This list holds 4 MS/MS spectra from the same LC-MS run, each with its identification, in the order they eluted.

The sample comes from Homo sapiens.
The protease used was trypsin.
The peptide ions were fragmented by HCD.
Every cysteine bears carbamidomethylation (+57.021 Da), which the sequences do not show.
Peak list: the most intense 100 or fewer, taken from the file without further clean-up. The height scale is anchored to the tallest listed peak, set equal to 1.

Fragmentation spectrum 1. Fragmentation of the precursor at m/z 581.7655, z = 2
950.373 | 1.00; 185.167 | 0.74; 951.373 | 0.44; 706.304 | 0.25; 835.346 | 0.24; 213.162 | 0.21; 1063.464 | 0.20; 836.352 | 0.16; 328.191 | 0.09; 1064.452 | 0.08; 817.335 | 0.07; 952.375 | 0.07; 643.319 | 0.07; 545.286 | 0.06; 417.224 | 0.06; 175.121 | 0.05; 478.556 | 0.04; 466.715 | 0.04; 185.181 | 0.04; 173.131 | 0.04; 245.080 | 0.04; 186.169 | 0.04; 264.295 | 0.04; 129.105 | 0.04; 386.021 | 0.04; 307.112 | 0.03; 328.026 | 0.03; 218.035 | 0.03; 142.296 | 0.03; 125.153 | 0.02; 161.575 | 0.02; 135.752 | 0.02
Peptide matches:
#1 VLDECQ(+0.98)NQR, fairly high, 95%
Peak identities: 950.373 (y7); 185.167 (a2); 951.373 (y7+i); 706.304 (y5); 835.346 (y6); 213.162 (b2); 1063.464 (y8); 836.352 (y6+i); 328.191 (b3); 817.335 (y6-H2O); 952.375 (y7+2i); 417.224 (y3); 175.121 (y1); 245.080 (internal-DE); 186.169 (a2+i)

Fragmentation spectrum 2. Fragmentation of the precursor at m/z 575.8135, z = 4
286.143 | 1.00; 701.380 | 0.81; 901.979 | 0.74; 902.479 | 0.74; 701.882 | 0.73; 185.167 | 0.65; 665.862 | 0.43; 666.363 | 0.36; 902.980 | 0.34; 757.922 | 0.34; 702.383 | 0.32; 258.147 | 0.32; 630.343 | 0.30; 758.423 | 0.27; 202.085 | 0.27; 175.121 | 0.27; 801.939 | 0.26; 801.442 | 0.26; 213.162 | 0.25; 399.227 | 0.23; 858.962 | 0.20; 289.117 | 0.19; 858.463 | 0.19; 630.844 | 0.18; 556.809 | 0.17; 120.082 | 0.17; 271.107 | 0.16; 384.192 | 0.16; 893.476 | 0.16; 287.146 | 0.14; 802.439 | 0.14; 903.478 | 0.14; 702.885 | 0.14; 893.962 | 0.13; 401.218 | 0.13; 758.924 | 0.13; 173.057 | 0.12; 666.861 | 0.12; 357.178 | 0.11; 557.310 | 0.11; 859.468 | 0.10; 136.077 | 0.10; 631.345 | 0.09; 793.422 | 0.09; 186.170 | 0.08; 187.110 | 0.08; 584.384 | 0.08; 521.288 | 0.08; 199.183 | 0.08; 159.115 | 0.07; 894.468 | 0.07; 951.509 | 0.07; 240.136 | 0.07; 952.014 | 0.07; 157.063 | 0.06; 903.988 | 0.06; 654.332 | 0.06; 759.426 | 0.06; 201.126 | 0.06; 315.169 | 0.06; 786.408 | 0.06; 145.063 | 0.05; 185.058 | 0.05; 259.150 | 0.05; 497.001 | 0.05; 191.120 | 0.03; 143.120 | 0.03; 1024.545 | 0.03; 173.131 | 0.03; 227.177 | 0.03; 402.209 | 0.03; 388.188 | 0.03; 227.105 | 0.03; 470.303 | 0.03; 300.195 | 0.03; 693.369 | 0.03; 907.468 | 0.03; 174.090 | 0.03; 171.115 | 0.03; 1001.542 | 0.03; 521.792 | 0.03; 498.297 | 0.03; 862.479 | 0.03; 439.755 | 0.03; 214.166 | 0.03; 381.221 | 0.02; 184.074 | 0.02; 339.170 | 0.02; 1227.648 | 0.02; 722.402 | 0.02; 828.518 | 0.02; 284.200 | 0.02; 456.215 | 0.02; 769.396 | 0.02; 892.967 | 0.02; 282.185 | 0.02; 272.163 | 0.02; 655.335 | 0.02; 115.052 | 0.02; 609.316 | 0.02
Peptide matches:
#1 DGILVSNSLAAFAYIRAHPER, high, 99%
Peak identities: 286.143 (b3); 701.380 (y12(2+)); 901.979 (y16(2+)); 902.479 (y16(2+)+i); 701.882 (y12(2+)+i); 185.167 (internal-LV-CO); 665.862 (y11(2+)); 666.363 (y11(2+)+i); 902.980 (y16(2+)+2i); 757.922 (y13(2+)); 702.383 (y12(2+)+2i); 258.147 (a3); 630.343 (y10(2+)); 758.423 (y13(2+)+i); 202.085 (internal-SN); 175.121 (y1); 801.939 (y14(2+)+i); 801.442 (y14(2+)); 213.162 (internal-LV); 399.227 (b4); 858.962 (y15(2+)+i); 289.117 (internal-SNS); 858.463 (y15(2+)); 630.844 (y10(2+)+i); 556.809 (y9(2+)); 120.082 (imm F); 271.107 (internal-SNS-H2O); 384.192 (y3-NH3); 287.146 (b3+i); 802.439 (y14(2+)+2i); 903.478 (y16(2+)+3i); 702.885 (y12(2+)+3i); 401.218 (y3); 758.924 (y13(2+)+2i); 173.057 (b2); 666.861 (y11(2+)+2i); 557.310 (y9(2+)+i); 859.468 (y15(2+)+2i); 136.077 (imm Y); 631.345 (y10(2+)+2i); 186.170 (internal-LV-CO+i); 187.110 (internal-VS); 521.288 (y8(2+)); 199.183 (internal-IL-CO); 159.115 (internal-VS-CO); 951.509 (y17(2+)); 952.014 (y17(2+)+i); 759.426 (y13(2+)+3i); 201.126 (internal-SL); 315.169 (internal-NSL); 786.408 (b8); 145.063 (a2); 259.150 (a3+i); 143.120 (internal-GI-CO); 1024.545 (b11-NH3); 173.131 (internal-SL-CO); 227.177 (internal-IL); 388.188 (internal-VSNS); 227.105 (internal-PE); 470.303 (a5); 300.195 (internal-LVS); 174.090 (internal-SN-CO); 171.115 (internal-GI); 521.792 (y8(2+)+i); 498.297 (b5); 439.755 (y7(2+)); 214.166 (internal-LV+i); 381.221 (b4-H2O); 184.074 (internal-SN-H2O); 284.200 (internal-GIL); 892.967 (y16-H2O(2+)); 282.185 (internal-LVS-H2O); 272.163 (internal-SLA); 609.316 (y5)

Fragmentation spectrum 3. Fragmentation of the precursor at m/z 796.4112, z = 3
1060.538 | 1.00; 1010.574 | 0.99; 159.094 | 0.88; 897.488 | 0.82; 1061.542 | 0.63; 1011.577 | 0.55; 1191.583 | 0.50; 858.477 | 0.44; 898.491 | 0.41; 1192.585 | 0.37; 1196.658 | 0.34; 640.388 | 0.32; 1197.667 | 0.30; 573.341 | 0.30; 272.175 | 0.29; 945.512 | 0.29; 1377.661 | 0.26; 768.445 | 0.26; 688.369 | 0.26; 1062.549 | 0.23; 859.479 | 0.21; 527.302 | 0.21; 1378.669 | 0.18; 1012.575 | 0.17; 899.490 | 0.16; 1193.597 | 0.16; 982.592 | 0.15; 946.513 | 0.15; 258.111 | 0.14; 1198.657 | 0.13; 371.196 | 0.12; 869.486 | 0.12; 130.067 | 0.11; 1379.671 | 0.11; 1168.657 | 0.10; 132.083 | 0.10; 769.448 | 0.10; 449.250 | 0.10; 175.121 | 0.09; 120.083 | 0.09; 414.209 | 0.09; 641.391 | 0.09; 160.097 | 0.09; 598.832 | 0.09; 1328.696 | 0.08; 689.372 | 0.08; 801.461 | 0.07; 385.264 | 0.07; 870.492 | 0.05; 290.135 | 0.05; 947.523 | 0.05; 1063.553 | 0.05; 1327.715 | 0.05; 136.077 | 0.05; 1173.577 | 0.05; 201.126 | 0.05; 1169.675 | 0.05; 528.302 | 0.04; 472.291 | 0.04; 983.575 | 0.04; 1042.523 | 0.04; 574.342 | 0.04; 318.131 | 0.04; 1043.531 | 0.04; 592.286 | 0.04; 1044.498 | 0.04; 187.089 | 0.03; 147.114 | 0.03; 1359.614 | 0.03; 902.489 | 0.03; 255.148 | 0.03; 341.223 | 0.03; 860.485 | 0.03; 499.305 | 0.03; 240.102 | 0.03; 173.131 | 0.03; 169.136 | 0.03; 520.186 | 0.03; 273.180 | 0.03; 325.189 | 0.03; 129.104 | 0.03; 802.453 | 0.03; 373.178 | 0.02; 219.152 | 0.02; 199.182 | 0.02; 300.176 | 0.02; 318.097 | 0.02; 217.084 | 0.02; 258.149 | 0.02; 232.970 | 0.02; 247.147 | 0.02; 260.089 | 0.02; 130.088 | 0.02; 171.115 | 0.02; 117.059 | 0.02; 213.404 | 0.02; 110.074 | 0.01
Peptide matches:
#1 REQIIQEIWMN(+0.98)SGLDTSLPR, high, 99%
Peak identities: 1060.538 (y10); 1010.574 (b8); 159.094 (imm W); 897.488 (b7); 1061.542 (y10+i); 1011.577 (b8+i); 1191.583 (y11); 858.477 (y8); 898.491 (b7+i); 1192.585 (y11+i); 1196.658 (b9); 640.388 (b5); 1197.667 (b9+i); 573.341 (y5); 272.175 (y2); 945.512 (y9); 1377.661 (y12); 768.445 (b6); 688.369 (y6); 1062.549 (y10+2i); 859.479 (y8+i); 527.302 (b4); 1378.669 (y12+i); 1012.575 (b8+2i); 899.490 (b7+2i); 1193.597 (y11+2i); 946.513 (y9+i); 258.111 (internal-EQ); 371.196 (internal-EQI); 1379.671 (y12+2i); 1168.657 (a9); 769.448 (b6+i); 449.250 (b7(2+)); 175.121 (y1); 414.209 (b3); 641.391 (b5+i); 160.097 (imm W+i); 598.832 (b9(2+)); 689.372 (y6+i); 801.461 (y7); 385.264 (y3); 290.135 (internal-WM-CO); 947.523 (y9+2i); 1063.553 (y10+3i); 1173.577 (y11-H2O); 201.126 (internal-SL); 528.302 (b4+i); 472.291 (y4); 1042.523 (y10-H2O); 574.342 (y5+i); 318.131 (internal-WM); 1043.531 (y10-H2O+i); 255.148 (y2-NH3); 860.485 (y8+2i); 499.305 (a4); 240.102 (internal-EQ-H2O); 173.131 (internal-SL-CO); 273.180 (y2+i); 373.178 (internal-N(+0.98)SGL); 300.176 (internal-IW); 217.084 (internal-DT); 258.149 (internal-SGL); 260.089 (internal-N(+0.98)SG); 171.115 (internal-GL)

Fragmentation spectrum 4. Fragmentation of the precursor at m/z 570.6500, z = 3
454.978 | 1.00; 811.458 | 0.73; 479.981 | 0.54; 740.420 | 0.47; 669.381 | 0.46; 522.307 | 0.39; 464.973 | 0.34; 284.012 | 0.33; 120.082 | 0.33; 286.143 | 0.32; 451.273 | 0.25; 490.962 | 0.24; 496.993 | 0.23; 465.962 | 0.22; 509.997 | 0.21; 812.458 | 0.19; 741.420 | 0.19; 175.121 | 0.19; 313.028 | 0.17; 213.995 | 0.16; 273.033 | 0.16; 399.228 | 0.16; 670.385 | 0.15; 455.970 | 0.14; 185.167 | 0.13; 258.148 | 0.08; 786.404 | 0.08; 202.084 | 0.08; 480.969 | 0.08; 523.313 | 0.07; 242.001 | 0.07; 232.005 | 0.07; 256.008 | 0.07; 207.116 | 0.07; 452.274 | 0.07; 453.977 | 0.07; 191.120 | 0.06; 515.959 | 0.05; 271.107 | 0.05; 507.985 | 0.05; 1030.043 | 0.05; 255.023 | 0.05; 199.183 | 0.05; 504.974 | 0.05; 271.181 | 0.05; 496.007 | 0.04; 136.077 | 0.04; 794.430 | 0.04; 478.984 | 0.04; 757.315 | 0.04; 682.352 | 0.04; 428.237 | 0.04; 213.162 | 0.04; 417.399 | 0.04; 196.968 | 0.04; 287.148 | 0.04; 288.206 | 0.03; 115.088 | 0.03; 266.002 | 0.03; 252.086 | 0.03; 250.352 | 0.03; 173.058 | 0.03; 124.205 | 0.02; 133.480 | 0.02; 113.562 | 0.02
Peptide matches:
#1 DGILVSNSLAAFAYIR, high, 99%
Peak identities: 811.458 (y7); 740.420 (y6); 669.381 (y5); 522.307 (y4); 120.082 (imm F); 286.143 (b3); 451.273 (y3); 812.458 (y7+i); 741.420 (y6+i); 175.121 (y1); 399.228 (b4); 670.385 (y5+i); 185.167 (internal-LV-CO); 258.148 (a3); 786.404 (b8); 202.084 (internal-SN); 523.313 (y4+i); 452.274 (y3+i); 271.181 (y2-NH3); 136.077 (imm Y); 794.430 (y7-NH3); 682.352 (b7-NH3); 213.162 (internal-LV); 287.148 (b3+i); 288.206 (y2); 173.058 (b2)